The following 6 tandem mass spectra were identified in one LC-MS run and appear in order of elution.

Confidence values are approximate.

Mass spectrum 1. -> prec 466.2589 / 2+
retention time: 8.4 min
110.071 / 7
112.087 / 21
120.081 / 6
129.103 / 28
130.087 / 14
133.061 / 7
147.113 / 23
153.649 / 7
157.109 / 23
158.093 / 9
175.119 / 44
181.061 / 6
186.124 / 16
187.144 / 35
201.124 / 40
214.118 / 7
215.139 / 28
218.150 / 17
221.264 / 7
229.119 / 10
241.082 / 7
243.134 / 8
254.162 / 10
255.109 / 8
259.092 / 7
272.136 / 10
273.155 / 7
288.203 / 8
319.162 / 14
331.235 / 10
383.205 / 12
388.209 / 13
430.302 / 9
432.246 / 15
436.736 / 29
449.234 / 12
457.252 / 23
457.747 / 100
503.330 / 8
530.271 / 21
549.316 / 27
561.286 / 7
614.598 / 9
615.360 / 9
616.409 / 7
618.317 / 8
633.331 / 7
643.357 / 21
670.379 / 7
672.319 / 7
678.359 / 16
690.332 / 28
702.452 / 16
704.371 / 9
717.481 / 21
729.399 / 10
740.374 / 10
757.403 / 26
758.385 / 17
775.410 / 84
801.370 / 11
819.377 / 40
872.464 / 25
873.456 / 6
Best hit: RPEFLNR (near certain)
Peak labels: precursor-NH3++ 457.747; y6 775.410; y1 175.119; y4 549.316; b6 757.403; precursor-H2O++ 457.252; y1-H2O 157.109; R-NH3 immonium 112.087; b5 643.357; b4 530.271; y6-NH3 758.385; y5 678.359; y6++ 388.209; b3 383.205; y2-NH3 272.136; b2 254.162; b6-NH3 740.374; y1-NH3 158.093; a5 615.360; F immonium 120.081

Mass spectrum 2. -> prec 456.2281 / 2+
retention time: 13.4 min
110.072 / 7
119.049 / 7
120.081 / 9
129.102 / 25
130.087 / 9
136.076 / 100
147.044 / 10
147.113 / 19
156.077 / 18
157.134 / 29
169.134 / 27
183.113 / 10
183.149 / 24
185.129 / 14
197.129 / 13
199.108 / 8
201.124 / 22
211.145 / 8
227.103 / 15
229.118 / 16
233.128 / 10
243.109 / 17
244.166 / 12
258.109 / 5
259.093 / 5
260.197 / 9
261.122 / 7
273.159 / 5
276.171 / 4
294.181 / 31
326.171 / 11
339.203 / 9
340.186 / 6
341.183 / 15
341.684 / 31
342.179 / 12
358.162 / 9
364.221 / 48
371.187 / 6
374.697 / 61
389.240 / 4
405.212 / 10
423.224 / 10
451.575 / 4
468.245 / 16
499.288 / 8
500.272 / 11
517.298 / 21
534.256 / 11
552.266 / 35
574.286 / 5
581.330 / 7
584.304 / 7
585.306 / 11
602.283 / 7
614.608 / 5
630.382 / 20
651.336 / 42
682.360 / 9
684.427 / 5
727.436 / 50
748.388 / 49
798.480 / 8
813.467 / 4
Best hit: YPVEEFK (near certain)
Peak labels: Y immonium 136.076; y6++ 374.697; y6 748.388; y5 651.336; y4 552.266; y2 294.181; int. PV-CO 169.134; y1-H2O 129.102; int. VE-CO 201.124; y1 147.113; int. VE 229.118; int. PV 197.129; b3-H2O 342.179; y4-H2O 534.256; y5++ 326.171; a2 233.128; y3-H2O 405.212; y3 423.224; y1-NH3 130.087; int. VEE 358.162; F immonium 120.081; int. PVEEF 602.283; b2 261.122; int. EE 259.093; y2-H2O 276.171

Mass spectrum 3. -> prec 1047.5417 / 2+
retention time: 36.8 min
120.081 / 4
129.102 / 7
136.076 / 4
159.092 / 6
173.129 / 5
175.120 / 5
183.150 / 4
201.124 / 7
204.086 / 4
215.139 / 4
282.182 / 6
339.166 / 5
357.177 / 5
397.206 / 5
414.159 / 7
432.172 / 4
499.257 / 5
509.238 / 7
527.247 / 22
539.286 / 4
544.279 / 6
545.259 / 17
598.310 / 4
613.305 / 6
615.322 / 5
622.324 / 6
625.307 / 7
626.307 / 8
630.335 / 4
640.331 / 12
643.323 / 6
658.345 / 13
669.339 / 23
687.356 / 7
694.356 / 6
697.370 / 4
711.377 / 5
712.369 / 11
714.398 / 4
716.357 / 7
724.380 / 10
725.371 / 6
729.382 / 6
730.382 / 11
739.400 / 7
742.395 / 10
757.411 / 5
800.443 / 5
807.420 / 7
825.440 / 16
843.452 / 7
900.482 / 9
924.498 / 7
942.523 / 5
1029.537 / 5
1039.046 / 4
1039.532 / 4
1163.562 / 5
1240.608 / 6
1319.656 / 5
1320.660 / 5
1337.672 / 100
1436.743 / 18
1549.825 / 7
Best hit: SGDATLIVPPQDLAPETVDR (very likely)
Peak labels: y12 1337.672; y12++ 669.339; b6-H2O 527.247; y13 1436.743; b6 545.259; b7 658.345; b7-H2O 640.331; y8 900.482; y6 716.357; int. TV 201.124; y14 1549.825; b8-H2O 739.400; b5-H2O 414.159; int. PPQDLA 622.324; int. LAP 282.182; y1 175.120; b8 757.411; int. DLAP 397.206; int. TV-CO 173.129; y12-H2O iso1 1320.660; int. QDL 357.177; y12-H2O 1319.656; b5 432.172; int. TL 215.139

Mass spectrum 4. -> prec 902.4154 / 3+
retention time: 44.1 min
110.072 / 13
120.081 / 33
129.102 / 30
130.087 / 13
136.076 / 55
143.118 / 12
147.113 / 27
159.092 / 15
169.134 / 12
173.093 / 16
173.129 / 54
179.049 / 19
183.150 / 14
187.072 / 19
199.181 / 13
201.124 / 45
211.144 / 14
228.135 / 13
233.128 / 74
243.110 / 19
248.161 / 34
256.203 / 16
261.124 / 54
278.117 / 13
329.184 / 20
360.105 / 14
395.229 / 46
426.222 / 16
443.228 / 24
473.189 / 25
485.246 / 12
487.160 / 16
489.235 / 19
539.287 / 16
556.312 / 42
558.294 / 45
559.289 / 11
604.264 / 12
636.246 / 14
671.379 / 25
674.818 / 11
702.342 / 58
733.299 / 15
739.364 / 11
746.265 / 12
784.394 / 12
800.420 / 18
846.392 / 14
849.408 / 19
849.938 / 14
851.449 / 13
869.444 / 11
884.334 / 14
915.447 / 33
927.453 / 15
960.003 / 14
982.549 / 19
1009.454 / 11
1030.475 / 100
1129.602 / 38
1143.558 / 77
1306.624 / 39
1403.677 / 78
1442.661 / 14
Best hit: SIQNLNNSDGEEPYIDDELYFTK isolated at M+1 (near certain)
Peak labels: y8 1030.475; y11 1403.677; y9 1143.558; int. PY-CO 233.128; y11++ 702.342; Y immonium 136.076; a2 173.129; int. PY 261.124; y3 395.229; y4 558.294; b2 201.124; b5 556.312; y10 1306.624; y2 248.161; F immonium 120.081; y7 915.447; y1-H2O 129.102; y1 147.113; int. IDDE 473.189; y5 671.379; b4 443.228; b3 329.184; int. GE 187.072; int. QN 243.110; int. PYID 489.235; y6 800.420; b5-NH3 539.287; int. DDE 360.105; int. NL 228.135; y1-NH3 130.087; int. PYIDD 604.264; b7 784.394

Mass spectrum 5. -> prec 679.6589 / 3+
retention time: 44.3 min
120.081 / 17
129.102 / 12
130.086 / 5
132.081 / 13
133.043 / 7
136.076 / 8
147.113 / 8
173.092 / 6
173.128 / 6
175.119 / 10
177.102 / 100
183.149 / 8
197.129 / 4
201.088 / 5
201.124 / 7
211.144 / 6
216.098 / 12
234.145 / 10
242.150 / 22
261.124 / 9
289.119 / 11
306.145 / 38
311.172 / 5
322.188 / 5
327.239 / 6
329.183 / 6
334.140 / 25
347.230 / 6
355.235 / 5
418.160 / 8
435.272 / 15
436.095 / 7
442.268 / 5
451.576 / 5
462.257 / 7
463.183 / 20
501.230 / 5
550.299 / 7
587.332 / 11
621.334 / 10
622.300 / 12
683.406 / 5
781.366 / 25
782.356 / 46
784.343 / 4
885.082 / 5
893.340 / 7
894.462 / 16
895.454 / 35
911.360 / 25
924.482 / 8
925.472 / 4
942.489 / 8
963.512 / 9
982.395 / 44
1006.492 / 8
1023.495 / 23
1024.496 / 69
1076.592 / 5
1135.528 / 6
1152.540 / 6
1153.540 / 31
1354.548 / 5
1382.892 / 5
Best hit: AGIISQLGDSIAEC[Carbamidomethyl]C[Carbamidomethyl]DLSK (near certain)
Peak labels: y8 982.395; y7 911.360; b3 242.150; y1-H2O 129.102; y2 234.145; b10 942.489; y1 147.113; b10-H2O 924.482; y4 462.257; C(cam) immonium 133.043; y3 347.230; a4 327.239; b4 355.235; b7 683.406; y1-NH3 130.086; b5 442.268; b10-NH3 925.472

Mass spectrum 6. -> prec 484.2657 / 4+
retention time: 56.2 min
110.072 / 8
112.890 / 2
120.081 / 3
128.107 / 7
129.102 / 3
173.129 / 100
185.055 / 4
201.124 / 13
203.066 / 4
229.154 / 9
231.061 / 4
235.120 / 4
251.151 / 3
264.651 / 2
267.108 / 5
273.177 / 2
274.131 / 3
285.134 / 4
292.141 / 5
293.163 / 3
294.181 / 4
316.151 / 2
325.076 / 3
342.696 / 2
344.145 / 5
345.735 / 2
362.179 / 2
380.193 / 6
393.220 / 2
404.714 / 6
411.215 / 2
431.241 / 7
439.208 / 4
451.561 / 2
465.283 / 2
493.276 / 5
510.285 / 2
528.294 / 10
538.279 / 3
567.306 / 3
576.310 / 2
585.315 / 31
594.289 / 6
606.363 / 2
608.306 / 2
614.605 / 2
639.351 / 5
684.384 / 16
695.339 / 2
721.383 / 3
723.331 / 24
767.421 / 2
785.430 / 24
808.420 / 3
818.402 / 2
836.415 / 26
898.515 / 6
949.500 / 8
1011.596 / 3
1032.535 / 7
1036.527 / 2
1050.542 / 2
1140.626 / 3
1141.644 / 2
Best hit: SIDDLIHEIITVGPHFK (near certain)
Peak labels: a2 173.129; y5 585.315; y7 785.430; y6 684.384; b2 201.124; y4 528.294; H immonium 110.072; y3 431.241; int. IHE 380.193; y8 898.515; int. GPH 292.141; y11++ 639.351; int. IDD 344.145; int. HE 267.108; int. LIHE 493.276; int. PH 235.120; int. DD 231.061; y2 294.181; int. HF 285.134; int. GPHF 439.208; int. DD-CO 203.066; y9 1011.596; y1-H2O 129.102; int. IH 251.151; F immonium 120.081; y5++ 293.163; y4-H2O 510.285; y4++ 264.651; y6++ 342.696; b3 316.151; y7++ 393.220; y7-H2O 767.421; b9 1036.527

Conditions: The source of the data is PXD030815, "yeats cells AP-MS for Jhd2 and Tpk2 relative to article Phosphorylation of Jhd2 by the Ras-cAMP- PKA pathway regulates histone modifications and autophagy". Origin (species): Saccharomyces cerevisiae. Proteolytic enzyme: trypsin. Acquisition details: instrument Q Exactive HF, fragmentation HCD.